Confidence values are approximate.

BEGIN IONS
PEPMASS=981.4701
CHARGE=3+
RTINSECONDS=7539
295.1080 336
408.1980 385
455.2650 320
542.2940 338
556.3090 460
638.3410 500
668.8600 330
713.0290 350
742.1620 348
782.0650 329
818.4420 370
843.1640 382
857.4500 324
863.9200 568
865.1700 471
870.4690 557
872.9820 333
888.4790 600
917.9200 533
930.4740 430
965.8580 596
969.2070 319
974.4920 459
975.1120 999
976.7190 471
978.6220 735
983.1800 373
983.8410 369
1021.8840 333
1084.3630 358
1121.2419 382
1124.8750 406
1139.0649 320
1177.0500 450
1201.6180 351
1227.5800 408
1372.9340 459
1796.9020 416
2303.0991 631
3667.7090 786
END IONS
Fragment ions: 455.27 [b(5)], 542.29 [b(6)], 556.31 [y(5)-17], 638.34 [b(7)-17], 818.44 [b(8)], 870.47 [y(7)-18], 888.48 [y(7)]
Sequences that fit: {"LAQAASLYQFQADANDM(ox)EAW(ox)LVDALR": "speculative, 35%"}
Neutral mass: 2941.388 Da

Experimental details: Source species: Homo sapiens. The sample: material: esophageal biopsy. Proteins were cut into peptides with trypsin. The instrument used was timsTOF Pro 2.